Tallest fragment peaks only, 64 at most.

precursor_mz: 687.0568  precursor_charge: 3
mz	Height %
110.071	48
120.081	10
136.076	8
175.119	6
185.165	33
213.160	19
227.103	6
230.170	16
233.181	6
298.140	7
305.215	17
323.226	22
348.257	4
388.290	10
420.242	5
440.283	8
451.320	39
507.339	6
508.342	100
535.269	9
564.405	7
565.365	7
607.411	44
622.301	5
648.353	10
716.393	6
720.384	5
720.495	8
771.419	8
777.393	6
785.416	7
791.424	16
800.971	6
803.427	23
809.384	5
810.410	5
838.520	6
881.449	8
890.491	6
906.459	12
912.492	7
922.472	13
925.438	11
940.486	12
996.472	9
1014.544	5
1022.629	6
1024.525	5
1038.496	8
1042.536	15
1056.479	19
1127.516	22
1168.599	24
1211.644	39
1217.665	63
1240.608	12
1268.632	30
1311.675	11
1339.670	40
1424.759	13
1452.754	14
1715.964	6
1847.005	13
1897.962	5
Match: VLMDGVRPSSPEALVGK(tmtpro) - 0.99
Modifications: a TMTpro tag on K17; Chemical formula: C84[13C]7H156N22[15N]2O27S; Error: +0.9 ppm; Protein: Complement C3 (C3, P01026); Residues: 306-322; Species: Rattus norvegicus; Order taken from the database: V1-L2, G5-R7, P8-S10, P11-E12
Peaks accounted for: y2+ = 508.342; y3+ = 607.411; b13+ = 1339.670; y1+ = 451.320; a2+ = 185.165; b12+ = 1268.632; b2+ = 213.160; cleaved tag = 305.215; b10+ = 1042.536; b14+ = 1452.754; y15+ = 1847.005; a14+ = 1424.759; a13+ = 1311.675; b7+ = 771.419; y4+ = 720.495; PEA internal = 298.140; y13++ = 800.971; y14+ = 1715.964; a10+ = 1014.544; b10-H2O+ = 1024.525

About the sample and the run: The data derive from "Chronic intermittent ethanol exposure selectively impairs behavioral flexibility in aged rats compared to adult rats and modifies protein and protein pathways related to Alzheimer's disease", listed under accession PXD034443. Biological source: Rattus norvegicus. Recorded for this sample: material: hippocampus; time: young adult (8 weeks old at start); tmt mix: ethanol gavage and water gavage rats; fraction: 1. Digested with trypsin. Instrument | Q Exactive HF.